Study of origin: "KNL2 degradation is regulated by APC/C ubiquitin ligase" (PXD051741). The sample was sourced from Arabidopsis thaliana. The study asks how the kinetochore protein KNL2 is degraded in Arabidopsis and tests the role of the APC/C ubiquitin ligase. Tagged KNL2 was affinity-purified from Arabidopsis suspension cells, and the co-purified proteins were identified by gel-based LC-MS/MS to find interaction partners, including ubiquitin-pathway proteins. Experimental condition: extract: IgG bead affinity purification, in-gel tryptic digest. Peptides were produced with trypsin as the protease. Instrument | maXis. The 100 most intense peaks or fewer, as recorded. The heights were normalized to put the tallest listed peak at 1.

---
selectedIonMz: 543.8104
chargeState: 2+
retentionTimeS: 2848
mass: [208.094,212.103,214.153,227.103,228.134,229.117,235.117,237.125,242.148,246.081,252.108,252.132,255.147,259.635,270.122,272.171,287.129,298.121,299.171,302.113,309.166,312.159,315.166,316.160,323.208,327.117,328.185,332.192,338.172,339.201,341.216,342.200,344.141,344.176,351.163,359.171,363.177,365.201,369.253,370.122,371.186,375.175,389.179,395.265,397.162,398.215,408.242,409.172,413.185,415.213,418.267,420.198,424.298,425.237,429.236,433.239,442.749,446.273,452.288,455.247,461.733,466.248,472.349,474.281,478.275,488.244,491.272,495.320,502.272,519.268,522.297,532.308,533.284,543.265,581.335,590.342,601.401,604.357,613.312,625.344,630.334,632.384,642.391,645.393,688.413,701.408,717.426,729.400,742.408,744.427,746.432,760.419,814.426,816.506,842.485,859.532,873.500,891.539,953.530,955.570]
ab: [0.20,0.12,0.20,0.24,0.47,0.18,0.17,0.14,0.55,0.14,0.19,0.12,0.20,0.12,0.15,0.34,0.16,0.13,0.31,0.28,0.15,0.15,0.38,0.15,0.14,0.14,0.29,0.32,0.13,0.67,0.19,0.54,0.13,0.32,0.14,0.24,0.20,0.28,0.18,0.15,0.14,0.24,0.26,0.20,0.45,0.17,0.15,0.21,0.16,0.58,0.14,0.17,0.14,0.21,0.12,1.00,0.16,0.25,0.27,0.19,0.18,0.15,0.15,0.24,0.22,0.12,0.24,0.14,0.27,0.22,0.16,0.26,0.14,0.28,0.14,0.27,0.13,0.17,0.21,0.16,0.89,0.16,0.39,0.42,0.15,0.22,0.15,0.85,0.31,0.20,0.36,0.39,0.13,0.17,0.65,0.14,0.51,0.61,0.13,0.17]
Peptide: NVLDLVTNAK [high, 99%]
Mods: none
Elemental formula: C47H83N13O16
Monoisotopic mass: 1085.6081 Da
Mass error: -1.7 ppm
Share of listed intensity explained: 15%
Neutral mass: 1085.606 Da
Peak labels: 332.19 -> y3, 433.24 -> y4, 532.31 -> y5, 645.39 -> y6, 760.42 -> y7, 873.50 -> y8, 315.17 -> y3-NH3, 742.41 -> y7-H2O, 478.28 -> y9-NH3^2